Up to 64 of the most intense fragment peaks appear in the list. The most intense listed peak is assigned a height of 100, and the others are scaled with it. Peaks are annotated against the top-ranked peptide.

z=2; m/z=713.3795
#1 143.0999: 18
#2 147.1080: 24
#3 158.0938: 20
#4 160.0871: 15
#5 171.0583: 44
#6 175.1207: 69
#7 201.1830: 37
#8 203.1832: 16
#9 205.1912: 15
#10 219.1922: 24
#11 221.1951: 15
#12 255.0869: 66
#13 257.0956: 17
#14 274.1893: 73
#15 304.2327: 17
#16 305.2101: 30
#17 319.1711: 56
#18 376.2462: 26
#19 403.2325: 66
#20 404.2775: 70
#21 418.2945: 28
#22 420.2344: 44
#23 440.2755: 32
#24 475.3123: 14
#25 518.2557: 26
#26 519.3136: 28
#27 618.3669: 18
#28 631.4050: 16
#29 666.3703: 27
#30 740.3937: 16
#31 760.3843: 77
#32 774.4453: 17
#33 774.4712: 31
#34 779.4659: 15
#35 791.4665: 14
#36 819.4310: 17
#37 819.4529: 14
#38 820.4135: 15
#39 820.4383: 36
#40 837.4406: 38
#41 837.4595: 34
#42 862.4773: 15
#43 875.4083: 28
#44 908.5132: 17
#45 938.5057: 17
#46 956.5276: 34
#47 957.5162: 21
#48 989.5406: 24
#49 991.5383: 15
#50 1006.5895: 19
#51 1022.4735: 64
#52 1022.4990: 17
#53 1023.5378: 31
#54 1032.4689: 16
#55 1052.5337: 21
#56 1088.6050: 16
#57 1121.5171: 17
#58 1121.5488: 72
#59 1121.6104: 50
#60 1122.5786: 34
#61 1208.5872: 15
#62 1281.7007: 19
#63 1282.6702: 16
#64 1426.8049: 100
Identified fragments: y_1-NH3 158.0938; y_1 175.1207; y_2 274.1893; y_3 403.2325; b_1 404.2775; y_4 518.2557; b_3 666.3703; y_6 760.3843; b_4 779.4659; y_7 875.4083; b_5 908.5132; y_8 1022.4735; b_6 1023.5378
Leading candidate: (itraq8)-VFDLEDEVR
P(correct): 99%
Also possible: none close
Calculated mass: 1424.7454 Da
Bond coverage: 8 of 8
From protein: WD repeat-containing protein 18 (Wdr18, Q4VBE8)
Species: Mus musculus
Order not shown by the fragments: none

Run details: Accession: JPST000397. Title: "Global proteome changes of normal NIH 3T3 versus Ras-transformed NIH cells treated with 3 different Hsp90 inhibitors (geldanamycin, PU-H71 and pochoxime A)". Sample origin: Mus musculus. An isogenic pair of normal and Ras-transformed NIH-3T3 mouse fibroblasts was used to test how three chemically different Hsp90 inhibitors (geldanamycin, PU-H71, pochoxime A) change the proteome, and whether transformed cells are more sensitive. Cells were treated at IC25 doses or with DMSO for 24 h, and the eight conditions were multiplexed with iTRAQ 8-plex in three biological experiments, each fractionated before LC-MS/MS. Protease for the digest: trypsin. The peptides were measured on TripleTOF 5600.